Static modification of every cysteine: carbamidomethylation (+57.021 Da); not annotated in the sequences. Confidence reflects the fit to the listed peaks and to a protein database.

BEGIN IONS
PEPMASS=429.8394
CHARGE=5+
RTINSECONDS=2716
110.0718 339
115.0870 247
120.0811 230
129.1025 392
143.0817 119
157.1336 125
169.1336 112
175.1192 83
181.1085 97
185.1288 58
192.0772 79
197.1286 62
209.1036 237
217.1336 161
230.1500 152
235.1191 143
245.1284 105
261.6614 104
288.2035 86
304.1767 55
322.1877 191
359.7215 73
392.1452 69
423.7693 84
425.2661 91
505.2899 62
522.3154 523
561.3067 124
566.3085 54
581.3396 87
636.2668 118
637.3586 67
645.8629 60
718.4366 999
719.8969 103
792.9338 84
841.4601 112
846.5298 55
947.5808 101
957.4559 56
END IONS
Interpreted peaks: y(1) at 175.1192 | y(2) at 288.2035 | y(3) at 425.2661 | y(4) at 522.3154 | y(4)++ at 261.6614 | y(6) at 718.4366 | y(6)++ at 359.7215 | y(7) at 846.5298 | y(7)++ at 423.7693 | y(8) at 947.5808 | y(10)++ at 581.3396 | y(11)++ at 645.8629 | y(13)++ at 792.9338 | y(14)++ at 841.4601 | b(2) at 143.0817 | y(4)-NH3 at 505.2899 | a(2) at 115.0870 | int. AL-CO at 157.1336 | int. PV-CO at 169.1336 | int. AH-CO at 181.1085 | int. AL at 185.1288 | int. PV at 197.1286 | int. AH at 209.1036 | int. PF-CO at 217.1336 | int. TK at 230.1500 | int. HP at 235.1191 | int. PF at 245.1284 | int. LAH at 322.1877 | int. FQ(+0.98)D at 392.1452 | int. PFFQ(+0.98)D at 636.2668 | immonium H at 110.0718 | immonium F at 120.0811
Top hit: AALAHPFFQ(+0.98)DVTKPVPHLR
Certainty: very high, 99%
PTMs: deamidation on Q9; Chemical formula: C101H153N27O25; Calculated monoisotopic mass: 2144.1531 Da; Precursor mass error: +3.5 ppm; Bond coverage: 12 of 18; Protein match: Cyclin-dependent kinase 2 (CDK2, P24941); Organism: Homo sapiens; Observed mass: 2144.161 Da; Order taken from the database: L3-H5, D10-V11, P14-V15

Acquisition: The sample was taken from Homo sapiens. Proteins were digested with trypsin. Fragmentation method: HCD.